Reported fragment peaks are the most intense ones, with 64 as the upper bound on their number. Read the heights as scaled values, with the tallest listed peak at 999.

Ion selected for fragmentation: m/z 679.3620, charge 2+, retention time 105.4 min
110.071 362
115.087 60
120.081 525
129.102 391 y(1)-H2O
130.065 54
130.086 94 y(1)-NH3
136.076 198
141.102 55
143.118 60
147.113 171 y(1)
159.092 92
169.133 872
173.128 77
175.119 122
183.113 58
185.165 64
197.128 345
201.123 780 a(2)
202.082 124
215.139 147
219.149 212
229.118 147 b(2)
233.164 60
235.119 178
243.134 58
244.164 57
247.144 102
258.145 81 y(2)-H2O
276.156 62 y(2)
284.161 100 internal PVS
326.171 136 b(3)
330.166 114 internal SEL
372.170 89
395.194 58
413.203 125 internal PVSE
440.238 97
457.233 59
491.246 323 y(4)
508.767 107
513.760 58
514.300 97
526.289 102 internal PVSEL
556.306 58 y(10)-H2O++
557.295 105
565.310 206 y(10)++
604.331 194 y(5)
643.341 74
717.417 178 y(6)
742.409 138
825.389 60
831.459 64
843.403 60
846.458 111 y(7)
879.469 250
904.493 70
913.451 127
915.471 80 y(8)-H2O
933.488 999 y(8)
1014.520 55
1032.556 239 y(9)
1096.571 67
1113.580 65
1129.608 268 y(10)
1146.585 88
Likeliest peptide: DIPVSELLSQEK, probability 99%
Chemical formula: C59H100N14O22; Theoretical neutral mass: 1356.7137 Da; Intensity explained: 47%; Cleavages seen: 9 of 11; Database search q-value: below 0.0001; Species: Mus musculus; Precursor neutral mass: 1356.709 Da

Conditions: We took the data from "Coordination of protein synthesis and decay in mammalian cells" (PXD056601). Taxonomy: Mus musculus. Protein cleavage by trypsin. Peptides were fragmented with HCD and the spectra were recorded on Orbitrap Exploris 480.